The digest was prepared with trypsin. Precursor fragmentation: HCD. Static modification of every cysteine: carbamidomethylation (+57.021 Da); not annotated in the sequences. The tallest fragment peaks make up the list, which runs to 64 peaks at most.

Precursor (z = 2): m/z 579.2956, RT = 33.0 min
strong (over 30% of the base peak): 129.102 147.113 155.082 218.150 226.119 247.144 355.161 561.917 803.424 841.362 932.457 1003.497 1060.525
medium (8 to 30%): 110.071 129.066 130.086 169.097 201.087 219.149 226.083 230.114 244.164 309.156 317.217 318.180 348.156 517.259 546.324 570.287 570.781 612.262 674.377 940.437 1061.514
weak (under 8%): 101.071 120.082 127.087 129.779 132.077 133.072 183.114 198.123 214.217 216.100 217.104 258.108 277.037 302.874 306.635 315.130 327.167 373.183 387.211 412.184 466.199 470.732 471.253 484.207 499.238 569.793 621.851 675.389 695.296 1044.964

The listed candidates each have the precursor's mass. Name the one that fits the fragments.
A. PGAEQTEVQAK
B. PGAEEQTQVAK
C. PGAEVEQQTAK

The answer is B.

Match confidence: near certain
Fragment annotation: Imm-Q (101.071), a2 (127.087), internal GA (129.066), y1-H2O (129.102), y1-NH3 (130.086), y1 (147.113), b2 (155.082), a3 (198.123), internal AE (201.087), y2 (218.150), b3 (226.119), internal QT (230.114), internal EQ (258.108), y3 (317.217), a4 (327.167), b4 (355.161), b5-H2O (466.199), b5 (484.207), y5 (546.324), prec-H2O++ (570.287), prec-NH3++ (570.781), b6 (612.262), y6 (674.377), b7-H2O (695.296), y7 (803.424), b8 (841.362), y8 (932.457), b9 (940.437), y9 (1003.497), y10 (1060.525)